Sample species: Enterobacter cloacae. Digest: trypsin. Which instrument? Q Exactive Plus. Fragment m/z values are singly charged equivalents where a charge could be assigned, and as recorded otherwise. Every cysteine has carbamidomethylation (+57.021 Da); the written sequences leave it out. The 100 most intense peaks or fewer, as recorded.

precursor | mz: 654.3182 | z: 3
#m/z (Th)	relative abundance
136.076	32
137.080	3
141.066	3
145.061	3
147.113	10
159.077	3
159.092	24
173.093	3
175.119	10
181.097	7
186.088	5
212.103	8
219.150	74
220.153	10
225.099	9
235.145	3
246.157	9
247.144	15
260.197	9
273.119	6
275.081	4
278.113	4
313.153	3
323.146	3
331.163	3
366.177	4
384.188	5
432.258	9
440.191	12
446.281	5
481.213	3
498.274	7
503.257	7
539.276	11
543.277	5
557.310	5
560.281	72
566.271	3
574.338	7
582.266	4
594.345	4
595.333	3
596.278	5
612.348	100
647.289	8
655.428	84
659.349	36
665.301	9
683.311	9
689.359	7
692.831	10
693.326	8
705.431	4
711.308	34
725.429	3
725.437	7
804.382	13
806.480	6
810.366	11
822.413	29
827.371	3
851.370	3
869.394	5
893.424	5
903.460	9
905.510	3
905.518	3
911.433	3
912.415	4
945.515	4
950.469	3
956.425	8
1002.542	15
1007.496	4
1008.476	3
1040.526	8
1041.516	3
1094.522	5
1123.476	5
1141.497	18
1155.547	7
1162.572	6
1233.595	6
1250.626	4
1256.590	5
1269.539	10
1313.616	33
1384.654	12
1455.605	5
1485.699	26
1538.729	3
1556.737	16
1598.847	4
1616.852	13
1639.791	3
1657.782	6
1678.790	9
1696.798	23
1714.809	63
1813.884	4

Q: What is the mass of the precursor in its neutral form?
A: 1959.933 Da, which is the difference m/z − 1.00728 multiplied by 3.

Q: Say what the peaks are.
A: y1 +K (147.113), y2 +L (260.197), y3 +W (446.281), y4 +Q (574.338), y5 +D (689.359), y6 +D (804.382), y7 +V (903.460), y8 +H (1040.526), y9 +D (1155.547), y10 +T (1256.590), y11 +G (1313.616), y12 +A (1384.654), y12++ (692.831), y13 +T (1485.699), y14 +A (1556.737), y15 +T (1657.782), y16 +G (1714.809), y17 +V (1813.884), b2 +FV (247.144), y4-NH3 (557.310), y14-H2O (1538.729), y15-H2O (1639.791), y16-H2O (1696.798), a2 (219.150), int GTAT (331.163), immonium W (159.092), a2 iso1 (220.153)

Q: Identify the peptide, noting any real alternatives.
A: FVGTATAGTDHVDDQWLK (0.99)

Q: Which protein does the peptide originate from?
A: Erythronate-4-phosphate dehydrogenase (pdxB, A0ABD0BSI6), residues 61 to 78.

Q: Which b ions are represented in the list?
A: b2.

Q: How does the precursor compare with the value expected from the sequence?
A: With a calculated m/z of 654.3182, the error comes to +0.1 ppm.